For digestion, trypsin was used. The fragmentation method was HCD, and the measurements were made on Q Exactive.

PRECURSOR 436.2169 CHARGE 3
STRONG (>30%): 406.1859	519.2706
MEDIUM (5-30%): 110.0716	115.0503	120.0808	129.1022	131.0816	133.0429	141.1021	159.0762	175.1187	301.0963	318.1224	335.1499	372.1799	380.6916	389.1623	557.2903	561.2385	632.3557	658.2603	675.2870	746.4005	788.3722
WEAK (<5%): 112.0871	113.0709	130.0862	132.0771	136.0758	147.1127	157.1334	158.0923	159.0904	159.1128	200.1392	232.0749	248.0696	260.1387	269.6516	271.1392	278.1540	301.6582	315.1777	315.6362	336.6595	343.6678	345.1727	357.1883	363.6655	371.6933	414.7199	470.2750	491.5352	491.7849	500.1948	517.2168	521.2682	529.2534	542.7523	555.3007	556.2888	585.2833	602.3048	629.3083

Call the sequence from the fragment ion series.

The precursor's neutral mass is 1305.629 Da, given m/z 436.2169 and charge 3+.

Here is the y series, read from the C-terminus and starting from water plus a proton (19.018):
y1 175.1187: +156.1009 = R
y2 335.1499: +160.0312 = C(+57.02)
y3 406.1859: +71.0360 = A
y4 519.2706: +113.0847 = L/I
y5 632.3557: +113.0851 = L/I
y6 746.4005: +114.0448 = N
What is left from the last y ion to MH+: 560.24 = a gap (residues unknown)

Stepping through the b ions from the N-terminus, beginning from a proton (1.007):
b2 159.0762: +158.0689 = a gap that may be A + S, or G + T (this step gives no order)
b? 561.2385: +402.1623 = a gap (residues unknown)
b? 675.2870: +114.0485 = N
b? 788.3722: +113.0852 = L/I

Sequence with mass gaps: (158.0689 Da)(402.1623 Da)NLLAC[+57.0215]R. I and L are not distinguished.

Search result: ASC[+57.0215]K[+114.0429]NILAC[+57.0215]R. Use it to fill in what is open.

158.0689: AS, 158.069 by calculation
402.1623: C[+57.0215]K[+114.0429], 402.169 by calculation
The whole peptide comes to 1305.628 Da, against 1305.629 measured.

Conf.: 0.99
Interpreted peaks: 406.1859 = y3; 519.2706 = y4; 175.1187 = y1; 133.0429 = immonium C(cam); 159.0762 = b2; 335.1499 = y2; 131.0816 = a2; 675.2870 = b5; 318.1224 = y2-NH3; 658.2603 = b5-NH3; 632.3557 = y5; 746.4005 = y6; 788.3722 = b6; 301.0963 = b3-H2O; 561.2385 = b4; 389.1623 = y3-NH3; 517.2168 = internal-C[+57.0215]K[+114.0429]N; 232.0749 = internal-AC[+57.0215]; 158.0923 = y1-NH3; 260.1387 = y4++; 248.0696 = internal-SC[+57.0215]; 357.1883 = internal-K[+114.0429]N; 112.0871 = immonium R-NH3; 470.2750 = internal-K[+114.0429]NI